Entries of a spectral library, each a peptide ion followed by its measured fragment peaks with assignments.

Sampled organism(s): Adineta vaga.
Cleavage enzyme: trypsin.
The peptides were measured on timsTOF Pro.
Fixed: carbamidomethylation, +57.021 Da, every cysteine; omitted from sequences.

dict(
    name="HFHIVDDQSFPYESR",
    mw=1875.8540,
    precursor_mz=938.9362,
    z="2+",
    peak_mz=[257.138,285.136,354.181,404.183,422.197,426.215,482.237,507.285,535.280,634.284,634.343,651.312,652.331,749.370,772.393,772.424,796.868,818.928,819.430,820.420,870.412,879.461,880.458,883.937,885.480,923.542,929.404,929.941,930.924,930.947,930.988,940.829,941.495,994.486,1001.480,1013.468,1099.580,1107.561,1243.521,1343.584],
    h=[18,84,26,37,57,22,21,35,95,27,58,47,20,43,56,18,70,66,100,24,50,18,27,18,19,31,22,23,35,32,27,19,68,29,19,25,29,19,35,26],
    assignment=["a2","b2","","b3-H2O","b3","","","a4","b4","y5-NH3","b5","y5","","b6","","","y13^2+","","","","y14^2+","","","","","","","parent-H2O^2+","","","","","","","","y8","","","y10",""]
)
ID confidence: confident